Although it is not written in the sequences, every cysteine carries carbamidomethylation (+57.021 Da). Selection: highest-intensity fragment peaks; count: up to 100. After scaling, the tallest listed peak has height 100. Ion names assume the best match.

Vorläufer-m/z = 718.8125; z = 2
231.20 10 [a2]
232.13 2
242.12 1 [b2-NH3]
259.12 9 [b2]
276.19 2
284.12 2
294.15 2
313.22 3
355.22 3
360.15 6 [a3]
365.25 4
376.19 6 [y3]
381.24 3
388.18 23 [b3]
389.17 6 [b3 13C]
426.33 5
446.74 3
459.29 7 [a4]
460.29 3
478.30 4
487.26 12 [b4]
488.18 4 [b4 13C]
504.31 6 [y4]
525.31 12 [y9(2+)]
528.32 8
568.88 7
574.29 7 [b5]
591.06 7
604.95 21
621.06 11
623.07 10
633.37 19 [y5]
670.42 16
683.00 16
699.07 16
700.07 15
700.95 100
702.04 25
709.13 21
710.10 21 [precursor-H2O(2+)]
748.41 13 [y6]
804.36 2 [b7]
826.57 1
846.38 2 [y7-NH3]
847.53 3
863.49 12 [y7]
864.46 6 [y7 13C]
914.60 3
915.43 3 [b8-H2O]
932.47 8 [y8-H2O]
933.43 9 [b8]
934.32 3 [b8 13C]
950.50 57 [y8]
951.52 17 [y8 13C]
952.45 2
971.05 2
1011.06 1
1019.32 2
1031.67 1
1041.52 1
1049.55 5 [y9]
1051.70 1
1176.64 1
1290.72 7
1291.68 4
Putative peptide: [Gln->pyro-Glu]-QFEVSDDEKNDK
Probability correct: 0.99
Intensity explained: 46%
Bond coverage: 8 of 11
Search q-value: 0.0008
Protein: Transcription regulatory protein SNF2 (SNF2, P22082)
Organism: Saccharomyces cerevisiae
Observed mass: 1435.610 Da

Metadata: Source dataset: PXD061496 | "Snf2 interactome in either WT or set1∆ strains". In terms of species, the sample is from Saccharomyces cerevisiae. Conditions of this sample: material: Snf2-GFP affinity purification; extract: GFP nanobody pull-down, in-gel trypsin digest. The peptides result from digestion with trypsin. Tandem mass spectra were obtained on Orbitrap Fusion. Fragment tolerance: 0.5 m/z.